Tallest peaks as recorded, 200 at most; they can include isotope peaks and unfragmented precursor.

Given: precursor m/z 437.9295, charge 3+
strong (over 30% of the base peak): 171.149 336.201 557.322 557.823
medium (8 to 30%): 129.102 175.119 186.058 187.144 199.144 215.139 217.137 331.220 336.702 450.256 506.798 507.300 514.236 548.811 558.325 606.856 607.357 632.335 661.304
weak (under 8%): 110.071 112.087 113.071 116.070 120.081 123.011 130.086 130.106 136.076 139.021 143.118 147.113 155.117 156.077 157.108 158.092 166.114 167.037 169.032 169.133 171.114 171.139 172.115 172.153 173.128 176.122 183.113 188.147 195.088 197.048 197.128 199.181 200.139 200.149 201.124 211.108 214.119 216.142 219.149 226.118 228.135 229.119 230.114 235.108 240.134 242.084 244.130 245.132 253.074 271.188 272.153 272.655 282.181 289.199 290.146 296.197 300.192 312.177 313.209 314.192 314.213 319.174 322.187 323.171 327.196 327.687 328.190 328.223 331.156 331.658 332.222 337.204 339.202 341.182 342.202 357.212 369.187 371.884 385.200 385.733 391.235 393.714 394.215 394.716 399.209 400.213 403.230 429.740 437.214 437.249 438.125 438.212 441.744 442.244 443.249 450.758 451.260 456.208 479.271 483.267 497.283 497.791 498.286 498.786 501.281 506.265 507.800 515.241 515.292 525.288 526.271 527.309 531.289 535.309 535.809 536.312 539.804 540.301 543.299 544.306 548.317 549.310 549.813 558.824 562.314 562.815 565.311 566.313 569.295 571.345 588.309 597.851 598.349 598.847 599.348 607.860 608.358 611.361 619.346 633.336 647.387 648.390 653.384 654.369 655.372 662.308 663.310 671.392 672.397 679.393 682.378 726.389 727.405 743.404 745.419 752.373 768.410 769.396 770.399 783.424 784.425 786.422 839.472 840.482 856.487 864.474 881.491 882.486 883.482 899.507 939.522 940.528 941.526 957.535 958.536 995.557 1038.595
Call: VVTLLDKPDRR
Confidence in the match: 0.99
Modifications: none
Formula: C57H102N18O17
Mass error: -0.3 ppm
Backbone bonds with an ion: 9 of 10
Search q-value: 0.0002
Neutral mass: 1310.767 Da
Stretches of unproven order: P8-D9
Marked peaks:
m/z 112.09: R-NH3 immonium
m/z 157.11: y1-H2O+
m/z 158.09: y1-NH3+
m/z 166.11: y2++
m/z 171.15: a2+
m/z 172.15: a2+ iso1
m/z 173.13: internal VT-CO
m/z 175.12: y1+
m/z 176.12: y1+ iso1
m/z 183.11: internal VT-H2O
m/z 187.14: internal TL-CO
m/z 188.15: internal TL-CO iso1
m/z 197.13: internal TL-H2O
m/z 199.14: b2+
m/z 200.15: b2+ iso1
m/z 201.12: internal VT
m/z 215.14: internal TL
m/z 216.14: internal TL iso1
m/z 229.12: internal LD
m/z 244.13: internal DK
m/z 272.15: y4++
m/z 272.66: y4++ iso1
m/z 282.18: b3-H2O+
m/z 300.19: b3+
m/z 313.21: y2-H2O+
m/z 314.19: y2-NH3+
m/z 314.21: y2-H2O+ iso1
m/z 327.20: y5-H2O++
m/z 327.69: y5-NH3++
m/z 328.19: y5-NH3++ iso1
m/z 328.22: internal TLL
m/z 331.22: y2+
m/z 332.22: y2+ iso1
m/z 336.20: y5++
m/z 336.70: y5++ iso1
m/z 337.20: y5++ iso2
m/z 341.18: internal DKP
m/z 342.20: internal LLD
m/z 357.21: internal LDK
m/z 369.19: internal PDR
m/z 371.88: y9+++
m/z 385.20: y6-NH3++
m/z 393.71: y6++
m/z 394.22: y6++ iso1
m/z 394.72: y6++ iso2
m/z 441.74: y7-NH3++
m/z 442.24: y7-NH3++ iso1
m/z 443.25: internal TLLD
m/z 450.26: y7++
m/z 450.76: y7++ iso1
m/z 451.26: y7++ iso2
m/z 456.21: internal DKPD
m/z 497.28: internal KPDR
m/z 497.79: y8-H2O++
m/z 498.29: y8-NH3++
m/z 498.79: y8-NH3++ iso1
m/z 506.80: y8++
m/z 507.30: y8++ iso1
m/z 507.80: y8++ iso2
m/z 525.29: y4-H2O+
m/z 526.27: y4-NH3+
m/z 543.30: y4+
m/z 544.31: y4+ iso1
m/z 548.32: y9-H2O++
m/z 548.81: y9-NH3++
m/z 549.31: y9-NH3++ iso1
m/z 549.81: y9-NH3++ iso2
m/z 557.32: y9++
m/z 557.82: y9++ iso1
m/z 558.33: y9++ iso2
m/z 558.82: y9++ iso3
m/z 597.85: y10-H2O++
m/z 598.35: y10-H2O++ iso1
m/z 598.85: y10-H2O++ iso2
m/z 599.35: y10-H2O++ iso3
m/z 606.86: y10++
m/z 607.36: y10++ iso1
m/z 607.86: y10++ iso2
m/z 608.36: y10++ iso3
m/z 653.38: y5-H2O+
m/z 654.37: y5-NH3+
m/z 655.37: y5-NH3+ iso1
m/z 671.39: y5+
m/z 672.40: y5+ iso1
m/z 768.41: y6-H2O+
m/z 769.40: y6-NH3+
m/z 770.40: y6-NH3+ iso1
m/z 786.42: y6+
m/z 881.49: y7-H2O+
m/z 882.49: y7-NH3+
m/z 883.48: y7-NH3+ iso1
m/z 899.51: y7+
m/z 995.56: y8-NH3+

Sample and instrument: The proteins underwent trypsin digestion. Which instrument and fragmentation? Orbitrap Exploris 480 and HCD.